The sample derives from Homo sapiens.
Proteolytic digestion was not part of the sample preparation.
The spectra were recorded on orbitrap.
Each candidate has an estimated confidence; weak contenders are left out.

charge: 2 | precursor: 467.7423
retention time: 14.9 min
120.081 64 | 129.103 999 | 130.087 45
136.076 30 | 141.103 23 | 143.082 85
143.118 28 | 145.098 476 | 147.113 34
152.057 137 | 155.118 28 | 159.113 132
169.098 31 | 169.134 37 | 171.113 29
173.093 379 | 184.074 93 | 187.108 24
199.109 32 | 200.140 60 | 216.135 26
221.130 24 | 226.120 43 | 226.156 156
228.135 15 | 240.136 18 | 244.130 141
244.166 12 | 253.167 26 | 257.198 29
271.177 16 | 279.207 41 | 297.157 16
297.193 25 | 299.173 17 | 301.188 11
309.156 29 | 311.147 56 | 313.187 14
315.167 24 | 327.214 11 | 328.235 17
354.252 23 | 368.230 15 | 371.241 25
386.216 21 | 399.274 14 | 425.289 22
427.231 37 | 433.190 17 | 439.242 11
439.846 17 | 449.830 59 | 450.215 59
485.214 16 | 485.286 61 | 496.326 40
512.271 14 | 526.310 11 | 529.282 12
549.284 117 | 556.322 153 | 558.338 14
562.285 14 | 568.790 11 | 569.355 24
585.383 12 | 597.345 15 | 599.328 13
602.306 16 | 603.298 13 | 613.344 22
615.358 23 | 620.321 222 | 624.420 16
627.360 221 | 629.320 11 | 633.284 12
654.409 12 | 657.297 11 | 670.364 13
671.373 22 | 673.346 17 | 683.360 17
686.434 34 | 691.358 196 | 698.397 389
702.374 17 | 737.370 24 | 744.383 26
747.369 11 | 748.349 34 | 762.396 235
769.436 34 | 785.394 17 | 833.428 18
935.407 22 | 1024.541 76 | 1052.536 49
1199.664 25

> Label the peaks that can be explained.
450.215 y3 +RQM(ox); 549.284 y4 +V; 620.321 y5 +A; 691.358 y6 +A; 762.396 y7 +A; 833.428 y8 +A; 173.093 b2 +TA; 244.130 b3 +A; 315.167 b4 +A; 769.436 b8; 386.216 y3-CH4SO; 433.190 y3-NH3; 485.286 y4-CH4SO; 556.322 y5-CH4SO; 603.298 y5-NH3; 627.360 y6-CH4SO; 698.397 y7-CH4SO; 226.120 b3-H2O; 297.157 b4-H2O; 145.098 a2; 216.135 a3; 313.187 AAAV internal; 327.214 AVR internal

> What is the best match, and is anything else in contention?
TAAAAVRQM(ox), probability 0.99